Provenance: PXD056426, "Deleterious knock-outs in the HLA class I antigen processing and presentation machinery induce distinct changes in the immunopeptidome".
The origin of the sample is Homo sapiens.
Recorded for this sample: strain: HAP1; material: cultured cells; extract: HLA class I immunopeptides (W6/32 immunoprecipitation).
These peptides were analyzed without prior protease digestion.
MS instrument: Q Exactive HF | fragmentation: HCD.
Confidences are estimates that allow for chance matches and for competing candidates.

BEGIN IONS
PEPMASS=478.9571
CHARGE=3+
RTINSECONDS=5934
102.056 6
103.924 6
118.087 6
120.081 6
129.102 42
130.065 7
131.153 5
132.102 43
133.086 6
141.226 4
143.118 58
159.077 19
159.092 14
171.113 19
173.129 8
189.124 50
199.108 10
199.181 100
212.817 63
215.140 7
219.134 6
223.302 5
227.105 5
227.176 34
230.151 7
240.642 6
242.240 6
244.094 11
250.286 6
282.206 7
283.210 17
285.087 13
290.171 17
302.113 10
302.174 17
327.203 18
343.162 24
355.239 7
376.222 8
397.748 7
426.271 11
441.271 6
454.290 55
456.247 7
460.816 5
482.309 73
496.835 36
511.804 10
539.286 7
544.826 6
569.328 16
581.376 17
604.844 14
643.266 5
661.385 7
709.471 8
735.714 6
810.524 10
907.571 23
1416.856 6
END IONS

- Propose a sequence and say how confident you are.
  1) LLWDPTKVPPRL | high

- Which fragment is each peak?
  - 132.102: y1
- 159.092: Imm-W
- 171.113: internal-PT-CO
- 199.108: internal-PT
- 199.181: a2
- 227.176: b2
- 230.151: internal-TK
- 302.113: internal-WD
- 327.203: internal-PTK
- 355.239: y6²⁺
- 426.271: internal-PTKV
- 454.290: y8²⁺
- 482.309: y4
- 511.804: y9²⁺
- 581.376: y5
- 604.844: y10²⁺
- 661.385: y11²⁺
- 709.471: y6
- 810.524: y7
- 907.571: y8